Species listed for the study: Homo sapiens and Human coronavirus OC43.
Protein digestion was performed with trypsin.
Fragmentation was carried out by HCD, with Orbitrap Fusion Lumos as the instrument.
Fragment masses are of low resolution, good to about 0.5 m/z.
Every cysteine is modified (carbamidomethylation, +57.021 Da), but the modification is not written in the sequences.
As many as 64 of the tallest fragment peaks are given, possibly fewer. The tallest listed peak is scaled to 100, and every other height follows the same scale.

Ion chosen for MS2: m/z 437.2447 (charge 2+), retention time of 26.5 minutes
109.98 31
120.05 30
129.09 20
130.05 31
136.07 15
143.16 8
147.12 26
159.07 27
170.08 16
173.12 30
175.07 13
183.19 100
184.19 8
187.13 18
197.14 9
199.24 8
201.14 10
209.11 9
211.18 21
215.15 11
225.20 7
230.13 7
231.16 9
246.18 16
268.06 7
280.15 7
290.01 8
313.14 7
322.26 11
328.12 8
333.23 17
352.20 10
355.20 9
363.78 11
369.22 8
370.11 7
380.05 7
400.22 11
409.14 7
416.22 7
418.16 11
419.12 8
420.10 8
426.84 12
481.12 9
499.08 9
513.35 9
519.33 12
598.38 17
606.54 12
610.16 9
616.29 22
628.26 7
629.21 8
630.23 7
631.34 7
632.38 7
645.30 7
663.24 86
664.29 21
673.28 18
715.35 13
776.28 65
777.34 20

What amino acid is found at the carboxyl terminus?
K, that is, lysine.

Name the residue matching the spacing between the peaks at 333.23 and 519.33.
Subtraction gives 186.10, which matches the residue mass of tryptophan (W) (186.08).

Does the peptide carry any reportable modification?
No.

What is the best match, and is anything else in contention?
PLGSWSVK
Assignment confidence: 99%

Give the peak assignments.
a2 at 183.19, y6 at 663.24, y7 at 776.28, y1-NH3 at 130.05, imm W at 159.07, y1 at 147.12, y6 isotope at 664.29, b2 at 211.18, y7 isotope at 777.34, y1-H2O at 129.09, y3 at 333.23, y2 at 246.18, y4 at 519.33, b4 at 355.20, b3 at 268.06, b6 at 628.26, y6-H2O at 645.30

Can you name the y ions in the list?
y1, y2, y3, y4, y6 and y7.

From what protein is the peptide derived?
Nucleolar protein 11 (NOL11, Q9H8H0, Homo sapiens), residues 53 to 60.